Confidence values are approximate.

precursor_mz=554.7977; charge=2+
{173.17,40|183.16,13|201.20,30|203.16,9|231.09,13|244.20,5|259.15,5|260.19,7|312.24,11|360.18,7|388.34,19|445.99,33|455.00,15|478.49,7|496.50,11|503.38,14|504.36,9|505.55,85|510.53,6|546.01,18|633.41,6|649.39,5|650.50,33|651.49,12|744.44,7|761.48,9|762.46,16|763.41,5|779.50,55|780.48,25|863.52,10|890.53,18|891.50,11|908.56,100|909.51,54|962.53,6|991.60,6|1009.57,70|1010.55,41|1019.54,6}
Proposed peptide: VTEEFDKLK
Conf.: 99%
Not ruled out: nothing close
PTMs: none
Elemental formula: C50H81N11O17
Matched intensity: 88%
Cleavages seen: 8 of 8
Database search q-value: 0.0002
Observed mass: 1107.581 Da
What each peak is: {"a2": 173.17, "b2-H2O": 183.16, "b2": 201.20, "y2": 260.19, "b3-H2O": 312.24, "y3": 388.34, "y7-H2O²⁺": 445.99, "y7²⁺": 455.00, "y8-H2O²⁺": 496.50, "y4": 503.38, "y8²⁺": 505.55, "precursor-H2O²⁺": 546.01, "y5-NH3": 633.41, "y5": 650.50, "y5 13C": 651.49, "y6-H2O": 761.48, "y6-NH3": 762.46, "y6-NH3 13C": 763.41, "y6": 779.50, "y6 13C": 780.48, "y7-H2O": 890.53, "y7": 908.56, "y7 13C": 909.51, "b8": 962.53, "y8-H2O": 991.60, "y8": 1009.57, "y8 13C": 1010.55}

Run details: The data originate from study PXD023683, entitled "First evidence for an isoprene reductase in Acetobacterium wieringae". Sample details: organism: enrichment culture (Acetobacterium wieringae and Comamonas sp.); material: cells; medium: H2/bicarbonate minimal medium; treatment: isoprene; time: 10 days. Protease: trypsin. Mass spectrometer: Orbitrap Fusion Lumos. Fragmentation method: HCD. The fragment scans are low resolution (about ±0.5 m/z).